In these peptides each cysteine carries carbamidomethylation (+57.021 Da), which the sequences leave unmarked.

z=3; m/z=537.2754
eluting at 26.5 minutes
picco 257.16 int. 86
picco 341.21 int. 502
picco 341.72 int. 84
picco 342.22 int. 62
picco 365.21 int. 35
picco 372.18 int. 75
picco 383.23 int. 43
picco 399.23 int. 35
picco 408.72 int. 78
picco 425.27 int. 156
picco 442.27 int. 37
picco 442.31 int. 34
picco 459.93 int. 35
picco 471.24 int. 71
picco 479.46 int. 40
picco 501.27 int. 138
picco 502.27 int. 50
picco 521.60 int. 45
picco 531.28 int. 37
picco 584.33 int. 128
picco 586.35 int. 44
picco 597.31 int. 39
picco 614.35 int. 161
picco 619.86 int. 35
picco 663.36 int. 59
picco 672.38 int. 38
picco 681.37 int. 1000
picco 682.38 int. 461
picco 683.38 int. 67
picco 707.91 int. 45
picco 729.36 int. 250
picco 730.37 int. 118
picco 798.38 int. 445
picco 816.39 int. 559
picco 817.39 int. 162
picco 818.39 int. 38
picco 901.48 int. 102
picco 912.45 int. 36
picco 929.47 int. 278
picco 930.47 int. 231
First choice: RETNLDSLPLVDTH
Certainty: confident
Not ruled out: none
PTMs: none
Calculated monoisotopic mass: 1608.8107 Da
Mass error: -4.0 ppm
Bond coverage: 9 of 13
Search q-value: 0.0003
Source protein: Vimentin (VIM, P08670)
Taxon: Homo sapiens
Residues the ladder does not order: R1-N4, T13-H14
Interpreted peaks: 257.16 y2; 341.21 y6²⁺; 365.21 b6²⁺; 372.18 y3; 408.72 b7²⁺; 471.24 y4; 501.27 b4; 502.27 b4 isotope; 584.33 y5; 586.35 a5; 597.31 b5-NH3; 614.35 b5; 619.86 b11²⁺; 681.37 y6; 682.38 y6 isotope; 729.36 b6; 730.37 b6 isotope; 798.38 b7-H2O; 816.39 b7; 817.39 b7 isotope; 901.48 a8; 912.45 b8-NH3; 929.47 b8

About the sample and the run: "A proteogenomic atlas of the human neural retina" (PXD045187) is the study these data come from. Taxonomy: Homo sapiens. Recorded for this sample: material: neural retina; clinical group: healthy (no visual impairment). Protease used: chymotrypsin. Which instrument? timsTOF Pro 2. Fragment tolerance: 0.5 m/z.